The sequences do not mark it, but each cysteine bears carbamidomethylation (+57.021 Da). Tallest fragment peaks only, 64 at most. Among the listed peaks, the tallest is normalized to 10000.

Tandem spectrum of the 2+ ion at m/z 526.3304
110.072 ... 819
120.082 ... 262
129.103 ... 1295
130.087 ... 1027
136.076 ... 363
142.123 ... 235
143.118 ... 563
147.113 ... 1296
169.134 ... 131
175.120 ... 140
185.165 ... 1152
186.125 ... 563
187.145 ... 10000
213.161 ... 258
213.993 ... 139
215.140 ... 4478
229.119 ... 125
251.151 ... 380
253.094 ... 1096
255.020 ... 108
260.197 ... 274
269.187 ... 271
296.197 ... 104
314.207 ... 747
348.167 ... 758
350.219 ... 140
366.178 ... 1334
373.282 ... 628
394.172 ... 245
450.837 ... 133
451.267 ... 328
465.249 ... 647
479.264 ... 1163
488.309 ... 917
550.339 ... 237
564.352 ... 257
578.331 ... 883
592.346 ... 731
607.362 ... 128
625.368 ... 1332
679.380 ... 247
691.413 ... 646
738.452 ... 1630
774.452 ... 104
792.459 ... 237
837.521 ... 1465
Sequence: TLVLHDLLK
Probability correct: 99%
Chemical formula: C49H86N12O13 | Calculated mass: 1050.6437 Da | Order taken from the database: T1-L2
Peak identities: 110.072 (H immonium); 129.103 (y1-18); 130.087 (y1-17); 147.113 (y1); 185.165 (internal LV-28); 187.145 (a2); 213.161 (internal LV); 215.140 (b2); 229.119 (internal DL); 251.151 (internal LH); 253.094 (internal HD); 260.197 (y2); 296.197 (b3-18); 314.207 (b3); 350.219 (internal VLH); 366.178 (internal LHD); 373.282 (y3); 465.249 (internal VLHD); 479.264 (internal LHDL); 488.309 (y4); 564.352 (b5); 607.362 (y5-18); 625.368 (y5); 679.380 (b6); 738.452 (y6); 774.452 (b7-18); 792.459 (b7); 837.521 (y7)

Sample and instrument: Sampled organism(s): Homo sapiens. For these spectra the fragmentation method was HCD.